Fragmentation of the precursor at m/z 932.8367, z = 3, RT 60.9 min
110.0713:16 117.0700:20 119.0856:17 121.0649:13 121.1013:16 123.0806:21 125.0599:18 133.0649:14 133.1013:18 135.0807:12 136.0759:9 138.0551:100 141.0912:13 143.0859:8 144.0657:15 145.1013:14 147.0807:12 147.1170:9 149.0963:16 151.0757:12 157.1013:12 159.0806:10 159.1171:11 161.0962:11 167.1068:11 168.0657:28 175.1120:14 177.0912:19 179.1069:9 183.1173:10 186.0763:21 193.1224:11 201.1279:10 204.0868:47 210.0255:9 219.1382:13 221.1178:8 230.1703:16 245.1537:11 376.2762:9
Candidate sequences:
* [TMT6plex]-NTAIGIDLGTTYSC[Carbamidomethyl]VGVFQHGK[TMT6plex] (prob. 0.60)
* [TMT6plex]-DNC[Carbamidomethyl]C[Carbamidomethyl]K[TMT6plex]REVLNLHVYC[Carbamidomethyl]K[TMT6plex] with an M+1 precursor (prob. 0.10)
Peaks accounted for, assuming the first: 110.0713 imm(H); 136.0759 imm(Y); 230.1703 intact tag; 376.2762 y1+

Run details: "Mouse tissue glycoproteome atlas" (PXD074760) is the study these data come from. Origin (species): Mus musculus. Enzyme used for proteolysis: trypsin. Acquisition: HCD on Orbitrap Exploris 240.